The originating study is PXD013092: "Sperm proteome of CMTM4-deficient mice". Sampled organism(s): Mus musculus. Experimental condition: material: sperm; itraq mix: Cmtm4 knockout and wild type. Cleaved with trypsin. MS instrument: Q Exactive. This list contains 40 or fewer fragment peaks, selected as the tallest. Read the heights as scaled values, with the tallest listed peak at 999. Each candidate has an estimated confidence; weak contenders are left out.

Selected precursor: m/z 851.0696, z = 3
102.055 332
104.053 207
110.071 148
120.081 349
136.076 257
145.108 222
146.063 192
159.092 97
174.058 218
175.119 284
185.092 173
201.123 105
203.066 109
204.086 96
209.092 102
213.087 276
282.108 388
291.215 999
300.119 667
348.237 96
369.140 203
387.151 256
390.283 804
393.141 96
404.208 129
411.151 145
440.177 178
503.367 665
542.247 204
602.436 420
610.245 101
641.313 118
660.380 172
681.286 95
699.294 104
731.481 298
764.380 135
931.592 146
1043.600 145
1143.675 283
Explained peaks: 291.215 y1 | 390.283 y2 | 503.367 y3 | 602.436 y4 | 731.481 y5 | 931.592 y7 | 1143.675 y9 | 174.058 b1 | 146.063 a1 | 185.092 internal PS | 201.123 internal SL | 203.066 internal SD | 213.087 internal PD | 282.108 internal PSD-H2O | 300.119 internal PSD | 387.151 internal PSDS | 542.247 internal PDSLE | 641.313 internal PDSLEV | 102.055 Imm-E | 104.053 Imm-M | 145.108 intact tag
Proposed peptides:
1) (ac)-MEPSDSASTAMEEPDSLEVLVK(itraq4) - 0.90
Intensity explained: 71%; Source protein: Large proline-rich protein BAG6 (Bag6, Q9Z1R2); Species: Mus musculus; Neutral mass: 2550.187 Da